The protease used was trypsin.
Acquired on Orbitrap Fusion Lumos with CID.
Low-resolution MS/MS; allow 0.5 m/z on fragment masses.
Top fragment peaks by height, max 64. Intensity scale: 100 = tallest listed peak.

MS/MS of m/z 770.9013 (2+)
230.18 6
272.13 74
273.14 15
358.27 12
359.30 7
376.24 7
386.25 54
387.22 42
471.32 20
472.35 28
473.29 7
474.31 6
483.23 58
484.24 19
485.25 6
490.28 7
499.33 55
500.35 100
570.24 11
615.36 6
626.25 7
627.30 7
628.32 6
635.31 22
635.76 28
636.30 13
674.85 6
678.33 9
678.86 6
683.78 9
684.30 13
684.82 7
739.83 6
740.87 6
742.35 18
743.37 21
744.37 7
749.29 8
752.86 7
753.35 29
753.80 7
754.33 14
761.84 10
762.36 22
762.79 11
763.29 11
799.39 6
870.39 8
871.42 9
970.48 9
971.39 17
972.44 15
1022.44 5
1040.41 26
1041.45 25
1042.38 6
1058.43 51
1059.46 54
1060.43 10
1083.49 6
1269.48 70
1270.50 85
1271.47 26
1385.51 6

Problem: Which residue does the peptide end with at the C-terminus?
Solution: R = arginine.

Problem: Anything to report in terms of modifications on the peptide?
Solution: Yes. Modification list: a TMT 6/10/11-plex tag on the N-terminus.

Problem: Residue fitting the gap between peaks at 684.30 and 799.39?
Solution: A residue mass of 115.03, that of aspartate (D), matches the observed gap of 115.09.

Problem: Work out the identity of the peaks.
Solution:
386.25  y4
500.35  y6 +GG
742.35  y10
971.39  y13 +GGD
1058.43  y14 +S
483.23  b2 +[TMT6plex]-PR
570.24  b3 +S
627.30  b4 +G
684.30  b5 +G
799.39  b6 +D
870.39  b7 +A
683.78  b15 2+
272.13  y3-NH3
1040.41  y14-H2O
761.84  parent-H2O 2+
484.24  b2 iso1

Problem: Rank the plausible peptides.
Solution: [TMT6plex]-PRSGGDAGGGGGPGGR 90%

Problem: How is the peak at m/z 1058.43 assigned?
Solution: Peak m/z 1058.43 -> y14: the last 14 residues (SGGDAGGGGGPGGR), charge 1+.